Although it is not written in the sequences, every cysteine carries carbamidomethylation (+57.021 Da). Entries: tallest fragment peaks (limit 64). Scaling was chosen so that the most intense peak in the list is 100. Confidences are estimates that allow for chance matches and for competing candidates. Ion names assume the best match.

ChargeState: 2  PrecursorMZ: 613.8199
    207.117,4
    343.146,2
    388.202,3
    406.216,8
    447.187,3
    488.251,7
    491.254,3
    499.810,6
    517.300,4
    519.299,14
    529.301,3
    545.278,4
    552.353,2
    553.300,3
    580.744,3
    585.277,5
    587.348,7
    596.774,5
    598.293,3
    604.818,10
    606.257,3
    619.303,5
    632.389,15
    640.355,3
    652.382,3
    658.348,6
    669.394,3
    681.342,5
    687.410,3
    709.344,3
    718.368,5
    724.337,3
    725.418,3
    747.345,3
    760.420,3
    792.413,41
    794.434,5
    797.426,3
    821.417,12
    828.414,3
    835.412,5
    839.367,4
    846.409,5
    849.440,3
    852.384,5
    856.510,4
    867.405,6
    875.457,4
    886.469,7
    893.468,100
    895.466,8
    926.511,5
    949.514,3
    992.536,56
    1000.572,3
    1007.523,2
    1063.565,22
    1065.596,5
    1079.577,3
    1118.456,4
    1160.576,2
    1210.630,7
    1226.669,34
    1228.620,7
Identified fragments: 207.117 is a2, 388.202 is y6-17^2, 406.216 is y3, 488.251 is y8-17^2, 519.299 is y4, 604.818 is p-18^2, 632.389 is y5, 792.413 is y6, 821.417 is b7, 875.457 is y7-18, 893.468 is y7, 992.536 is y8, 1063.565 is y9
Suggested sequence: YAVTCLIMQK
Probability: 99%
Alternatives: -
Mods: only the fixed ones
Elemental formula: C54H91N13O15S2
Calculated monoisotopic mass: 1225.6199 Da
Mass error: +4.4 ppm
Matched intensity: 56%
Bonds covered: 7 of 9
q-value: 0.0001
Residues whose order the peaks leave open: M8-K10

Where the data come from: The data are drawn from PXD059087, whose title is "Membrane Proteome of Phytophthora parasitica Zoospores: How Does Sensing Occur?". Source organism: Phytophthora nicotianae. Experimental condition: material: zoospore flagella membrane fraction; time: zoospore stage; medium: V8 liquid medium, then 2% water agar for 7 days, zoospores released in water; extract: membrane-enriched (Mem-PER), SDS-PAGE gel band in-gel tryptic digest. The enzyme used for digestion was trypsin. The mass spectrometer used for acquisition was timsTOF Pro.